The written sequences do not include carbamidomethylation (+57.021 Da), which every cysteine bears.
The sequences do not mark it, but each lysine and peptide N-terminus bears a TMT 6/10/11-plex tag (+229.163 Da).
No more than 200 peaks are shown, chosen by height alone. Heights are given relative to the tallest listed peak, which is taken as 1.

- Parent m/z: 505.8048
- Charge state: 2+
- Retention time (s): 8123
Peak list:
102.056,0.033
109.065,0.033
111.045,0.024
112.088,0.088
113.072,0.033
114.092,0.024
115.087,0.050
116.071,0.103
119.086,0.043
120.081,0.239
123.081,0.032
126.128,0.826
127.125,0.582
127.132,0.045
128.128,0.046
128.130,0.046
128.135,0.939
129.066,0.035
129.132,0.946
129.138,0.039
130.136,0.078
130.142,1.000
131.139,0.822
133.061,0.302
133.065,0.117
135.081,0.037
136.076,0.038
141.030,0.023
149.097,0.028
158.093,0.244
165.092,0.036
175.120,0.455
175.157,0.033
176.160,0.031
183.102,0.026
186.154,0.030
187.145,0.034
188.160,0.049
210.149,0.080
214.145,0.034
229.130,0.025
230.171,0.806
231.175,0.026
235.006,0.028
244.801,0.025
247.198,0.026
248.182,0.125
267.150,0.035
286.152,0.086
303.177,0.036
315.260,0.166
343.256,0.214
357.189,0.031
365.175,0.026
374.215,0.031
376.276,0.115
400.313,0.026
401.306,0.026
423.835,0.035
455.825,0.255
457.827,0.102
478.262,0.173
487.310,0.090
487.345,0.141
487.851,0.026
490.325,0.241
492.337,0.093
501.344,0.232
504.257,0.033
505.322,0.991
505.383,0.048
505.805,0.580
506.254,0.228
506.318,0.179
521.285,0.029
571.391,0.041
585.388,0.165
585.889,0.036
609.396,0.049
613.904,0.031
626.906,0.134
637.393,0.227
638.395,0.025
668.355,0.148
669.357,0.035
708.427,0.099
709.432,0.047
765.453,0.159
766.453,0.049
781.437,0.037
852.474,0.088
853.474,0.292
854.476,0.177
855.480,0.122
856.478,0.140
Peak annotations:
175.120  y1 +R
303.177  y3 +GA
374.215  y4 +A
521.285  y5 +F
668.355  y6 +F
343.256  b1 +L
490.325  b2 +F
637.393  b3 +F
708.427  b4 +A
765.453  b5 +G
158.093  y1-NH3
229.130  y2-NH3
286.152  y3-NH3
357.189  y4-NH3
315.260  a1
609.396  a3
505.805  p^2
112.088  imm. R-NH3
120.081  imm. F
230.171  intact tag
126.128  tag reporter
127.125  tag reporter
127.132  tag reporter
128.128  tag reporter
128.130  tag reporter
128.135  tag reporter
129.132  tag reporter
129.138  tag reporter
130.136  tag reporter
130.142  tag reporter
131.139  tag reporter
231.175  intact tag iso1
638.395  b3 iso1
669.357  y6 iso1
709.432  b4 iso1
766.453  b5 iso1
Candidate: LFFAGAR - confident, 99%
Mods: only the fixed ones; Elemental formula: C46[13C]4H76N11[15N]O10; Calculated monoisotopic mass: 1009.5912 Da; Error: +3.8 ppm; Explained intensity: 63%; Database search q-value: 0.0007; Neutral mass: 1009.595 Da

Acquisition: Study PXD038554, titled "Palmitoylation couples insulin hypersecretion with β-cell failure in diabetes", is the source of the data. The material is from Mus musculus. The study asks how the depalmitoylation enzyme APT1 (Lypla1) shapes insulin secretion and β-cell failure in diabetes. Palmitoylated proteins were enriched by acyl-resin assisted capture from pancreatic islets of APT1 global knockout mice and profiled by TMT-labelled proteomics to find APT1 substrates, leading to Scamp1. Recorded for this sample: material: pancreatic islets; extract: acyl-RAC palmitoylated protein enrichment. The enzyme used for digestion was trypsin. Recorded on Q Exactive HF.